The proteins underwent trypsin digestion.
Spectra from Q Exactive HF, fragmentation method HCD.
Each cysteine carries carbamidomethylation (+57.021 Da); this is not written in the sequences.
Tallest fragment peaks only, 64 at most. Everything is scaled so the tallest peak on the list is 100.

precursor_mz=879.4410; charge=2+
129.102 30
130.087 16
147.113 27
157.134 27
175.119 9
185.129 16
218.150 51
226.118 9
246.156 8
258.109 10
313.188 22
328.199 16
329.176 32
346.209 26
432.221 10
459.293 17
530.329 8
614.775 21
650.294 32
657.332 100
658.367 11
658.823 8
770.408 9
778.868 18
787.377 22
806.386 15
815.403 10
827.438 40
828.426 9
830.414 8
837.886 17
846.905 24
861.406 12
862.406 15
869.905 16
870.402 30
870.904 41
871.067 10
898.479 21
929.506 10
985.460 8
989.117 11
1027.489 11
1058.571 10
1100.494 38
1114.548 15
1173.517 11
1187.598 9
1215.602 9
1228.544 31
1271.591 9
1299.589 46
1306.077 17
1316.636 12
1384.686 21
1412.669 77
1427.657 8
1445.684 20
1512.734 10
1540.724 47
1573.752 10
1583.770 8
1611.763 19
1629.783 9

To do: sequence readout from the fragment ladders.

Precursor record: m/z 879.4410 | charge 2+ | neutral mass 1756.867 Da.

The y series goes from the C-terminus, and its starting value is water plus a proton (19.018):
y1 147.113: +128.095 = K
y2 218.150: +71.037 = A
y3 346.209: +128.059 = Q
y4 459.293: +113.084 = L/I
y5 530.329: +71.036 = A
y 1058.571: +528.242 = a gap, left open
y 1187.598: +129.027 = E
y 1316.636: +129.038 = E
y 1445.684: +129.048 = E
y 1573.752: +128.068 = Q
Step from the final y ion to the whole peptide (MH+): 184.12 = tentatively A + L/I, order unknown

In the b series, reading runs from the N-terminus and begins at a proton (1.007):
b2 185.129: +184.122 = tentatively A + L/I, order unknown
b3 313.188: +128.059 = Q
b 985.460: +672.272 = a gap, left open
b 1100.494: +115.034 = D
b 1228.544: +128.050 = Q
b 1299.589: +71.045 = A
b 1412.669: +113.080 = L/I
b 1540.724: +128.055 = Q
b 1611.763: +71.039 = A
Mass difference, last b ion to MH+ minus H2O: 128.10 = K

Joining the ladders at b 985.460 and y 1058.571: 285.15 = tentatively E + R, or V + W, order unknown

So far the sequence reads [184.122 Da]QEEE[285.15 Da]DQALQAK, with masses in place of the unread parts. I and L are not distinguished.

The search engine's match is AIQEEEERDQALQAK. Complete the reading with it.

184.122 = AI (calculated 184.121)
285.15 = ER (calculated 285.144)
Calculated mass 1756.859 Da; observed 1756.867 Da.

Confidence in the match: very strong, 99%
Assigned peaks:
ion	m/z
y1-H2O	129.102
y1-NH3	130.087
y1	147.113
a2	157.134
b2	185.129
y2	218.150
int. QE	258.109
b3	313.188
y3-H2O	328.199
y3	346.209
y4	459.293
y5	530.329
b10(2+)	614.775
b11(2+)	650.294
y11(2+)	658.823
y13-NH3(2+)	778.868
y13(2+)	787.377
b14(2+)	806.386
b8	985.460
y9	1058.571
b9	1100.494
y10	1187.598
b10	1228.544
a11	1271.591
b11	1299.589
y11	1316.636
b12	1412.669
y12	1445.684
a13	1512.734
b13	1540.724
y13	1573.752
a14	1583.770
b14	1611.763